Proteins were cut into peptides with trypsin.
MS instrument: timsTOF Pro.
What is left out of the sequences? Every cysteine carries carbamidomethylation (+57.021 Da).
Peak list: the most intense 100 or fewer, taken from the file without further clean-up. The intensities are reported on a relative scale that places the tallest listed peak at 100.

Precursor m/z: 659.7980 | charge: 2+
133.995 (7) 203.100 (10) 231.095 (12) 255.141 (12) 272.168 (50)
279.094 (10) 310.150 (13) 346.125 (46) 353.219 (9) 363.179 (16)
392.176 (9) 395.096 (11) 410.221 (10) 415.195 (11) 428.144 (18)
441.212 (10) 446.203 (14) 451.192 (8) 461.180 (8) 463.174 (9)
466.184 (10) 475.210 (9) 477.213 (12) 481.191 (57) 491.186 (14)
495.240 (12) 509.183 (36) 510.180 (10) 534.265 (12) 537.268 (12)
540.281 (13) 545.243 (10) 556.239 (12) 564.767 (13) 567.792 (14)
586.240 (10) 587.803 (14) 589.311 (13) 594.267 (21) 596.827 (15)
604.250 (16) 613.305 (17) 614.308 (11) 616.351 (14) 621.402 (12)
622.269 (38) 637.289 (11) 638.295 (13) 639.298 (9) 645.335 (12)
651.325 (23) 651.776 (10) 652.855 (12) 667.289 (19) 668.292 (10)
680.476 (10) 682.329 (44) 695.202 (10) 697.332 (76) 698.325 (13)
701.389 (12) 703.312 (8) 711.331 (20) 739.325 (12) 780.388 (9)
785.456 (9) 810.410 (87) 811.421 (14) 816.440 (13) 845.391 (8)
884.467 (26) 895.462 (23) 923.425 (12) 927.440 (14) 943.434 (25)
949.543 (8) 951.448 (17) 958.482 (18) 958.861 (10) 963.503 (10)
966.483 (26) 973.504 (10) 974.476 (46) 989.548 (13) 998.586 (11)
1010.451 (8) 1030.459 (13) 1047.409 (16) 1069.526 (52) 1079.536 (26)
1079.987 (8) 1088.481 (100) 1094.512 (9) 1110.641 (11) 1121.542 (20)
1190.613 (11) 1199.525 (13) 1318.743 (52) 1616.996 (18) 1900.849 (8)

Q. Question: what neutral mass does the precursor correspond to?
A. That works out to 1317.581 Da: (m/z − 1.00728) × 2.

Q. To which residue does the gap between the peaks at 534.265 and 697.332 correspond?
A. Difference 163.067, in line with tyrosine (Y) (residue mass 163.063).

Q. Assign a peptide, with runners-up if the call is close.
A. TEDYLYFDPR, probability 99%

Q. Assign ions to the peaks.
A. 203.100 a2; 231.095 b2; 255.141 y2-NH3; 272.168 y2; 346.125 b3; 481.191 a4; 491.186 b4-H2O; 509.183 b4; 534.265 y4; 604.250 b5-H2O; 622.269 b5; 697.332 y5; 810.410 y6; 1047.409 b8; 1088.481 y8; 1199.525 y9-H2O

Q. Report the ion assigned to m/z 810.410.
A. m/z 810.410 is assigned as y6, that is, the last 6 residues (LYFDPR), charge 1+.

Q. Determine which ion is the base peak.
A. The signal at m/z 1088.481 corresponds to y8, namely the last 8 residues (DYLYFDPR), charge 1+.

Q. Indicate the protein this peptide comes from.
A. Sec1-like protein (PDIGIT_LOCUS3792, A0A9W4U9A2), residues 576 to 585.

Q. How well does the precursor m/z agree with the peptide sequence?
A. The mass error is -4.8 ppm, as the calculated m/z is 659.8011.